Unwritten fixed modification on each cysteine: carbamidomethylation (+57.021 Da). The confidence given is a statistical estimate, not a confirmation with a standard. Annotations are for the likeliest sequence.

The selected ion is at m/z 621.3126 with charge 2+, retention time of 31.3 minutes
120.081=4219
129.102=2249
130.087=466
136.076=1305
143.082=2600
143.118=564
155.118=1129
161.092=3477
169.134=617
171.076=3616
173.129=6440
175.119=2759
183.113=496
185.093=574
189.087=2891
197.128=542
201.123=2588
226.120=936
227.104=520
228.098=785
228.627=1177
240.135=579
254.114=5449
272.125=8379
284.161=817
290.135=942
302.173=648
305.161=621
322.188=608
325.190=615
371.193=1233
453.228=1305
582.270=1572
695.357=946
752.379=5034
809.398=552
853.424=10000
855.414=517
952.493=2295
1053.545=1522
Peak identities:
m/z 120.081: imm(F)
m/z 161.092: a2
m/z 171.076: b2-H2O
m/z 173.129: int(TV-CO)
m/z 175.119: y1
m/z 183.113: int(TV-H2O)
m/z 189.087: b2
m/z 201.123: int(TV)
m/z 272.125: b3-H2O
m/z 284.161: int(TTV-H2O)
m/z 290.135: b3
m/z 302.173: int(TTV)
m/z 305.161: y2-NH3
m/z 322.188: y2
m/z 371.193: b4-H2O
m/z 453.228: y3
m/z 582.270: y4
m/z 695.357: y5
m/z 752.379: y6
m/z 853.424: y7
m/z 952.493: y8
m/z 1053.545: y9
Top hit: STTVTGIEMFR
ID confidence: 99%
PTMs: none | Molecular formula: C53H88N14O18S | Calculated mass: 1240.6122 Da | Neutral mass: 1240.611 Da | Stretches of unproven order: S1-T2

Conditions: Enzyme used for proteolysis: trypsin. Setup: Q Exactive HF, HCD.